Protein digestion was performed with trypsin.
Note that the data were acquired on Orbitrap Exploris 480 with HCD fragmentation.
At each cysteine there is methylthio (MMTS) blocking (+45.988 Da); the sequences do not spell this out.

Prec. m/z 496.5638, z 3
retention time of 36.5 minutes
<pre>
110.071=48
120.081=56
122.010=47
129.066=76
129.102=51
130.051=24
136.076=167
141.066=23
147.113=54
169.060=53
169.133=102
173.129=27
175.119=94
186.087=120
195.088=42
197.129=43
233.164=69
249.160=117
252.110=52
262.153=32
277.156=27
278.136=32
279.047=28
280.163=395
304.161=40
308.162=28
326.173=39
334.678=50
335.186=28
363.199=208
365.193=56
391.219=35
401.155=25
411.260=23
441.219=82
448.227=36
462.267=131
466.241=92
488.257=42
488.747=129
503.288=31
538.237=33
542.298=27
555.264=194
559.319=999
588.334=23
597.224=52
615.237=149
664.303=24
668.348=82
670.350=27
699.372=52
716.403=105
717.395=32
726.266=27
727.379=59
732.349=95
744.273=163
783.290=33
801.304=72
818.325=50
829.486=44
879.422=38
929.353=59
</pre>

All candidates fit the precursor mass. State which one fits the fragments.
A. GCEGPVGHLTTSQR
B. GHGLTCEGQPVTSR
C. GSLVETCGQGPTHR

Answer: B (GHGLTCEGQPVTSR). Looking at matched b and y ions, we get 2 for A, 15 for B and 1 for C.

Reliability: near certain, 99%
Interpreted peaks:
* 110.07 = immonium H
* 169.13 = int. PV-CO
* 175.12 = y1
* 186.09 = int. GQ
* 195.09 = b2
* 197.13 = int. PV
* 252.11 = b3
* 262.15 = y2
* 279.05 = int. CE
* 280.16 = y5^2
* 335.19 = y6-H2O^2
* 363.20 = y3
* 365.19 = b4
* 401.16 = b8^2
* 448.23 = b5-H2O
* 462.27 = y4
* 466.24 = b5
* 542.30 = y5-NH3
* 559.32 = y5
* 597.22 = b6-H2O
* 615.24 = b6
* 670.35 = y6-NH3
* 726.27 = b7-H2O
* 727.38 = y7-NH3
* 744.27 = b7
* 783.29 = b8-H2O
* 801.30 = b8
* 929.35 = b9